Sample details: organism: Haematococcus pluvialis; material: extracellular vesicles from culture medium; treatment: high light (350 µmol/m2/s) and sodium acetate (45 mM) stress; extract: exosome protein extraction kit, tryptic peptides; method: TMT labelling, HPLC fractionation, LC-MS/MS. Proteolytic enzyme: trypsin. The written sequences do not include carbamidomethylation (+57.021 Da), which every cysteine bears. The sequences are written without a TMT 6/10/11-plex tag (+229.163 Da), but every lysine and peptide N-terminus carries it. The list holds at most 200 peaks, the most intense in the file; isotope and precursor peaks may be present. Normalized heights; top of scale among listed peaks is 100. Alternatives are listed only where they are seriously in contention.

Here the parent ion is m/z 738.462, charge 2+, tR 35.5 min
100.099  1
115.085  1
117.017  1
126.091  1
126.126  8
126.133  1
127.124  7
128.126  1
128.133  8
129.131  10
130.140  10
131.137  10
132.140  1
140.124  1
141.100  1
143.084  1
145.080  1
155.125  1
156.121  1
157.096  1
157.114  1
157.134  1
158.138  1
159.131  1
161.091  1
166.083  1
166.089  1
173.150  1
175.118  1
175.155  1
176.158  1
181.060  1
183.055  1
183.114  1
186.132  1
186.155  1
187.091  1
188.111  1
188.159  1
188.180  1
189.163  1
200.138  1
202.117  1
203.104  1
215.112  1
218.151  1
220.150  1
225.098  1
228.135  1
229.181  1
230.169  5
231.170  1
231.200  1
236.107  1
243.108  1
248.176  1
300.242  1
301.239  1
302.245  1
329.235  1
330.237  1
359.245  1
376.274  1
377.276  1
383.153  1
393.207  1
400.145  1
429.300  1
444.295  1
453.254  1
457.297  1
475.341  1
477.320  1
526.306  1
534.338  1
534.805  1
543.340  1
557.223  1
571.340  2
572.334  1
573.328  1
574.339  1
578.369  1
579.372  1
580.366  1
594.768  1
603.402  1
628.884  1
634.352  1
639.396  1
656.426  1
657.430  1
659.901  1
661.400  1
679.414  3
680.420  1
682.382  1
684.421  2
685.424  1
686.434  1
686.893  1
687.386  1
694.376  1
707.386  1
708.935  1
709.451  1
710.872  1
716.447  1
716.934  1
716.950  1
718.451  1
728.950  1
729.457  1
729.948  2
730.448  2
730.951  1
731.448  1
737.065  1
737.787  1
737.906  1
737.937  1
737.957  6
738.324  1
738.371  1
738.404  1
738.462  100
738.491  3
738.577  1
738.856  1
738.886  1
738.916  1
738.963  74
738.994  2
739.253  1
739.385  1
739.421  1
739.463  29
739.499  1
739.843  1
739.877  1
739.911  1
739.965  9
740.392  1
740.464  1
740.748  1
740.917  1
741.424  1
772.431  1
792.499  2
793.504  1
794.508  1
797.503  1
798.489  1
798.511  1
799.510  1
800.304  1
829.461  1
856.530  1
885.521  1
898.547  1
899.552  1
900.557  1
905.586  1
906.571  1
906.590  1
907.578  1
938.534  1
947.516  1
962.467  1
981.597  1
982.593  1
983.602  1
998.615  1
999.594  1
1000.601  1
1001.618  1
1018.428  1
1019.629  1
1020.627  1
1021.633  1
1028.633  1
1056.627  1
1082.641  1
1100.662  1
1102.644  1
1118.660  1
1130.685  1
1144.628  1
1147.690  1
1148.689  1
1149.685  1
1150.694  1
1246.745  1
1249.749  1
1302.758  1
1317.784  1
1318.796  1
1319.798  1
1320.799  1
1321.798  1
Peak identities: 126.126 -> tag reporter, 126.133 -> tag reporter, 127.124 -> tag reporter, 128.126 -> tag reporter, 128.133 -> tag reporter, 129.131 -> tag reporter, 130.140 -> tag reporter, 131.137 -> tag reporter, 132.140 -> tag reporter+i, 200.138 -> int. NI-CO, 203.104 -> int. TT, 215.112 -> int. QN-CO, 228.135 -> int. NI, 230.169 -> intact tag, 243.108 -> int. QN, 301.239 -> a1, 302.245 -> a1+i, 329.235 -> b1, 330.237 -> b1+i, 359.245 -> y1-NH3, 376.274 -> y1, 377.276 -> y1+i, 429.300 -> a2, 444.295 -> y6-H2O^2, 457.297 -> b2, 477.320 -> y2, 543.340 -> a3, 571.340 -> b3, 574.339 -> y8^2, 578.369 -> y3, 579.372 -> y3+i, 656.426 -> a4, 657.430 -> a4+i, 661.400 -> y4-H2O, 679.414 -> y4, 680.420 -> y4+i, 684.421 -> b4, 685.424 -> b4+i, 729.457 -> precursor-H2O^2, 729.948 -> precursor-NH3^2, 730.448 -> precursor-NH3^2+i, 730.951 -> precursor-NH3^2+2i, 731.448 -> precursor-NH3^2+3i, 738.462 -> precursor^2, 792.499 -> y5, 793.504 -> y5+i, 794.508 -> y5+2i, 797.503 -> b5, 798.511 -> b5+i, 799.510 -> b5+2i, 898.547 -> b6, 899.552 -> b6+i, 900.557 -> b6+2i, 905.586 -> y6, 906.590 -> y6+i, 981.597 -> b7-H2O, 982.593 -> b7-H2O+i, 983.602 -> b7-H2O+2i, 999.594 -> b7, 1001.618 -> y7-H2O, 1019.629 -> y7, 1020.627 -> y7+i, 1021.633 -> y7+2i, 1082.641 -> b8-H2O, 1100.662 -> b8, 1147.690 -> y8, 1148.689 -> y8+i, 1149.685 -> y8+2i, 1150.694 -> y8+3i
Ranked matches:
  VQNILTTTK, probability 99%
Modifications: only the fixed ones
Elemental formula: C60[13C]8H120N14[15N]2O19
Matched intensity: 57%
Cleavages seen: 8 of 8
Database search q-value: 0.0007
Precursor neutral mass: 1474.909 Da
Order taken from the database: none